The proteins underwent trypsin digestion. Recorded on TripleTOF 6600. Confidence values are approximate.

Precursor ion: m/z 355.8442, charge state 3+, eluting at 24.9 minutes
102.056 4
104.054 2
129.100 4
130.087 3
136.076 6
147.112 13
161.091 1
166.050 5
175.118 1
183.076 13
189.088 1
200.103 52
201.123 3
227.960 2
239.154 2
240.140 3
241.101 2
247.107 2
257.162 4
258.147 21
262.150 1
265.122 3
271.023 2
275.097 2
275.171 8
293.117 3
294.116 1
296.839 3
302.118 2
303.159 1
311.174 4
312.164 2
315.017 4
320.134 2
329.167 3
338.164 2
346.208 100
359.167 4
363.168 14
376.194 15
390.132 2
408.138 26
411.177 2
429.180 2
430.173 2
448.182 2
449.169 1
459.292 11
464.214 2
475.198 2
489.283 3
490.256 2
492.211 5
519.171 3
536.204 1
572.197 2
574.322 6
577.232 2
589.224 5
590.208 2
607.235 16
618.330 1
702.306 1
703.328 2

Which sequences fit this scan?
  AQYEDIAQK | 99%

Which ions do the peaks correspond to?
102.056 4 E immonium
104.054 2 ?
129.100 4 y1-H2O
130.087 3 y1-NH3
136.076 6 Y immonium
147.112 13 y1
161.091 1 ?
166.050 5 ?
175.118 1 ?
183.076 13 b2-NH3
189.088 1 ?
200.103 52 b2
201.123 3 ?
227.960 2 ?
239.154 2 ?
240.140 3 ?
241.101 2 ?
247.107 2 ?
257.162 4 y2-H2O
258.147 21 y2-NH3
262.150 1 ?
265.122 3 ?
271.023 2 ?
275.097 2 ?
275.171 8 y2
293.117 3 ?
294.116 1 ?
296.839 3 ?
302.118 2 ?
303.159 1 ?
311.174 4 ?
312.164 2 ?
315.017 4 ?
320.134 2 ?
329.167 3 ?
338.164 2 ?
346.208 100 y3
359.167 4 ?
363.168 14 b3
376.194 15 ?
390.132 2 ?
408.138 26 int. YED
411.177 2 ?
429.180 2 ?
430.173 2 ?
448.182 2 ?
449.169 1 ?
459.292 11 y4
464.214 2 a4
475.198 2 ?
489.283 3 ?
490.256 2 ?
492.211 5 b4
519.171 3 ?
536.204 1 ?
572.197 2 ?
574.322 6 y5
577.232 2 ?
589.224 5 b5-H2O
590.208 2 b5-NH3
607.235 16 b5
618.330 1 ?
702.306 1 b6-H2O
703.328 2 ?

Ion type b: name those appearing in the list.
b2, b3, b4 and b5.